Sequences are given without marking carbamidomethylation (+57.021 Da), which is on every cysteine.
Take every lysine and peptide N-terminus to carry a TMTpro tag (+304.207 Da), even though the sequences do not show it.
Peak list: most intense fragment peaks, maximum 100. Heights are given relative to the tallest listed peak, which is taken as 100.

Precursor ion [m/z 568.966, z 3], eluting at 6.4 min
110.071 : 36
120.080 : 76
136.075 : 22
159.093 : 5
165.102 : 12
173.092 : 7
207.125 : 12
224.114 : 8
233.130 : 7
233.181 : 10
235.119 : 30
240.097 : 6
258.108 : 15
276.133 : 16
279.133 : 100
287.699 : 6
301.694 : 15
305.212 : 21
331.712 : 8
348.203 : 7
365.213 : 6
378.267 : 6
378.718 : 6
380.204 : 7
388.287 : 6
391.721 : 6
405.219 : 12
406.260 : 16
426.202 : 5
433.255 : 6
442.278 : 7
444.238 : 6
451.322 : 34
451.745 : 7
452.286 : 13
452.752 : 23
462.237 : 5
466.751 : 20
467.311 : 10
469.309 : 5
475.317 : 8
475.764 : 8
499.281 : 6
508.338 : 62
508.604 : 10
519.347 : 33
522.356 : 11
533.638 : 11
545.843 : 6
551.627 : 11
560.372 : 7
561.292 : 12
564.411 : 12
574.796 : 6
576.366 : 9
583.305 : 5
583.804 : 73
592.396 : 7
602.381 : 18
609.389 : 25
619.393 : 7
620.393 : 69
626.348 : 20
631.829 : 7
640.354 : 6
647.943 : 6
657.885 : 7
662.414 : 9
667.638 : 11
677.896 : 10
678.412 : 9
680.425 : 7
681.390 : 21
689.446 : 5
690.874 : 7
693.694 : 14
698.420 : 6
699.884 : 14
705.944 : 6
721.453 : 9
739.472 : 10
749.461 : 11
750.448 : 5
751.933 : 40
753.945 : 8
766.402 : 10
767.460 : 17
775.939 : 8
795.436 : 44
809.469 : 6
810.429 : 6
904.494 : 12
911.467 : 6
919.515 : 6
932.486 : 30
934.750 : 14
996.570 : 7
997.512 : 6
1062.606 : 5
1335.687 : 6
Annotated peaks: 110.071 is imm(H), 120.080 is imm(F), 136.075 is imm(Y), 279.133 is y2, 305.212 is tag ion, 348.203 is internal PHI, 426.202 is y3, 452.286 is b1, 466.751 is b5^2, 574.796 is b7-H2O^2, 583.804 is b7^2, 631.829 is b8-NH3^2, 640.354 is b8^2, 681.390 is b3, 795.436 is b4, 904.494 is a5, 932.486 is b5
Ranked matches:
  FQTNHPHIFPY | 0.98
Modified residues: only the fixed ones
Molecular formula: C76[13C]7H114N18[15N]2O19
Calculated monoisotopic mass: 1703.8745 Da
Intensity explained: 34%
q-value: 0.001
Source protein: 4'-phosphopantetheine phosphatase (PANK4, Q9NVE7)
Residues: 179-189
Measured neutral mass: 1703.876 Da
Specificity: one end was not made by the enzyme
Stretches of unproven order: Q2-T3, P6-H7, P10-Y11

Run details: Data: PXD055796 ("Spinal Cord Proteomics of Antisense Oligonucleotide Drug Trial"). Species sampled: Homo sapiens. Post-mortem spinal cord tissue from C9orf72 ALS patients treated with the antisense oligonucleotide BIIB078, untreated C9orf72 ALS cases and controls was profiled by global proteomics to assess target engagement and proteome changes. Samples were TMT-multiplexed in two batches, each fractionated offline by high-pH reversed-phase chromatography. Conditions of this sample: run type: fraction series; material: spinal cord tissue; extract: high-pH reversed-phase peptide fraction; fraction: 05. Proteins were subjected to digestion with trypsin. Fragmentation was carried out by HCD, with Orbitrap Astral as the instrument.